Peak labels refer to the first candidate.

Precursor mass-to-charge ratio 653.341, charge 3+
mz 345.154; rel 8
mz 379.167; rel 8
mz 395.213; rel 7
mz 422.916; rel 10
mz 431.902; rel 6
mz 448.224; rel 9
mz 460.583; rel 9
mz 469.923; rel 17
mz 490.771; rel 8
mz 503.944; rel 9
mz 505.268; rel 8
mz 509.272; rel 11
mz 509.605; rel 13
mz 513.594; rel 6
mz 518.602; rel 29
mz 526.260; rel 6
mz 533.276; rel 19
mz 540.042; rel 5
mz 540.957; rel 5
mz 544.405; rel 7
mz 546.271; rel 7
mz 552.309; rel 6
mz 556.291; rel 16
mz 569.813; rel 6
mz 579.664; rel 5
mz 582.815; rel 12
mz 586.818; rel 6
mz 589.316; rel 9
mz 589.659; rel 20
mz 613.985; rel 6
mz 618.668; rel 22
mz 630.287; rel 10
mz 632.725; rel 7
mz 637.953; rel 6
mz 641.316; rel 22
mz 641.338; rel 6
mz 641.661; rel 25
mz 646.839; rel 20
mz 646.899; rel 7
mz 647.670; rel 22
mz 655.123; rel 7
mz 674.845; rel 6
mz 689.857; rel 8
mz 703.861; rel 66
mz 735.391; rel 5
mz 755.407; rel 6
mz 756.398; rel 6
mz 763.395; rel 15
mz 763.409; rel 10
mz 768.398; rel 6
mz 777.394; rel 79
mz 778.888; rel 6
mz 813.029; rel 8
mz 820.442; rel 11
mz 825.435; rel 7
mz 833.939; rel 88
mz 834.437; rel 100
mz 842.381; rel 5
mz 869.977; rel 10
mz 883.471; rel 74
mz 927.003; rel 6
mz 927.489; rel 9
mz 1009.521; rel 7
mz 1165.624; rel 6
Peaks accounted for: 552.309 = y5, 448.224 = b8++, 533.276 = b10++, 582.815 = b11++, 646.839 = b12++, 703.861 = b13++, 777.394 = b14++, 833.939 = b15++, 883.471 = b16++, 768.398 = b14-H2O++, 825.435 = b15-NH3++, 647.670 = p-NH3+++, 834.437 = b15++ isotope
Putative IDs:
- LGHSHLSYLGVQNFLVSS	confident, 99%
Mods: none
Calculated mass: 1957.0058 Da
Backbone bonds with an ion: 8 of 17
Protein: Galectin (LGALS2, A0A3Q1MK76)
Position in protein: 109-126
Species: Bos taurus
Measured neutral mass: 1957.001 Da
Cleavage: one end was not made by the enzyme
Stretches of unproven order: L1-Y8, L9-G10

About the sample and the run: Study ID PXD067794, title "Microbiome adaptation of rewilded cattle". The sample was obtained from Bos taurus. Recorded for this sample: material: feces; setting: rewilded free-ranging herd, forest and coastal foraging; extract: microbial cell protein, in-gel tryptic digest. The protease used was trypsin. The instrument was timsTOF Pro.